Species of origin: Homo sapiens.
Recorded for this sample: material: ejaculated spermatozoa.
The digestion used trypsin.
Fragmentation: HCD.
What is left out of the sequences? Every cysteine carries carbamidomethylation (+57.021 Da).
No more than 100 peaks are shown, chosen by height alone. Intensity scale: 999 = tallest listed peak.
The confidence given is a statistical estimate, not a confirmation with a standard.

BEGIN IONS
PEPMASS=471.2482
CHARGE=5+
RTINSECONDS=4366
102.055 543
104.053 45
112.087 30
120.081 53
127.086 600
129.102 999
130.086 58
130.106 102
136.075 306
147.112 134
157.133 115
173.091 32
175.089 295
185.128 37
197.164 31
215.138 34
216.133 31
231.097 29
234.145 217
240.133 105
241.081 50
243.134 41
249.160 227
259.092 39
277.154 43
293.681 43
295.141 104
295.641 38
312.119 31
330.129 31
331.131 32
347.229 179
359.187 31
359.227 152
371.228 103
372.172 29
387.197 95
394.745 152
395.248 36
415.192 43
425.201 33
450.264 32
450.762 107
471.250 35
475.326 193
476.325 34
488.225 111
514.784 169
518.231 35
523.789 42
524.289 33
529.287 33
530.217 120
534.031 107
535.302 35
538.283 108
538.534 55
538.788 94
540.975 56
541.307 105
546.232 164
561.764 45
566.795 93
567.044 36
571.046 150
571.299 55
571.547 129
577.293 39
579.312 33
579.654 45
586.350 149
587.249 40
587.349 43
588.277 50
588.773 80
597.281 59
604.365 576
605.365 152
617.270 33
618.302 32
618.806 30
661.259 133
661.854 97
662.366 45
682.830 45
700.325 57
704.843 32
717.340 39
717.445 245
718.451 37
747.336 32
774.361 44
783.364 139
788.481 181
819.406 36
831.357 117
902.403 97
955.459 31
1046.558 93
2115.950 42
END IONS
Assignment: AMREEN(+0.98)GLKYIEEAIEKLSK
Match confidence: high
Modified residues: deamidation on N6
Calculated monoisotopic mass: 2351.2043 Da
Mass error: +0.2 ppm
Explained intensity: 71%
Source protein: Glutamine synthetase (GLUL, P15104)
Location: 260-279
Taxon: Homo sapiens
Observed mass: 2351.205 Da
Order not shown by the fragments: A1-R3, G7-L8
Annotation:
| m/z | ion |
|---|---|
| 102.055 | imm(E) |
| 104.053 | imm(M) |
| 112.087 | imm(R-NH3) |
| 129.102 | y1-H2O+ |
| 130.086 | y1-NH3+ |
| 130.106 | y1-H2O+ isotope |
| 136.075 | imm(Y) |
| 147.112 | y1+ |
| 157.133 | internal-AI-CO |
| 175.089 | a2+ |
| 185.128 | internal-AI |
| 215.138 | internal-IE-CO |
| 216.133 | y2-H2O+ |
| 231.097 | internal-EE-CO |
| 234.145 | y2+ |
| 241.081 | internal-EE-H2O |
| 243.134 | internal-IE |
| 249.160 | internal-YI-CO |
| 259.092 | internal-EE |
| 277.154 | internal-YI |
| 293.681 | y5-H2O++ |
| 312.119 | internal-EEA-H2O |
| 330.129 | internal-EEA |
| 347.229 | y3+ |
| 359.187 | b3+ |
| 359.227 | y6++ |
| 371.228 | internal-IEK |
| 372.172 | internal-IEE |
| 394.745 | y7++ |
| 395.248 | y7++ isotope |
| 415.192 | internal-REE |
| 450.264 | y8-H2O++ |
| 450.762 | y8-NH3++ |
| 475.326 | y4+ |
| 476.325 | y4+ isotope |
| 488.225 | b4+ |
| 514.784 | y9-H2O++ |
| 523.789 | y9++ |
| 524.289 | y9++ isotope |
| 530.217 | internal-REEN(+0.98) |
| 540.975 | y14+++ |
| 541.307 | y14+++ isotope |
| 546.232 | internal-MREE |
| 579.312 | y15+++ |
| 586.350 | y5-H2O+ |
| 587.349 | y5-H2O+ isotope |
| 588.277 | b10-H2O++ |
| 588.773 | b10-NH3++ |
| 597.281 | b10++ |
| 604.365 | y5+ |
| 605.365 | y5+ isotope |
| 617.270 | b5+ |
| 661.854 | y11++ |
| 717.445 | y6+ |
| 718.451 | y6+ isotope |
| 774.361 | b13-NH3++ |
| 788.481 | y7+ |
| 902.403 | b8+ |
| 1046.558 | y9+ |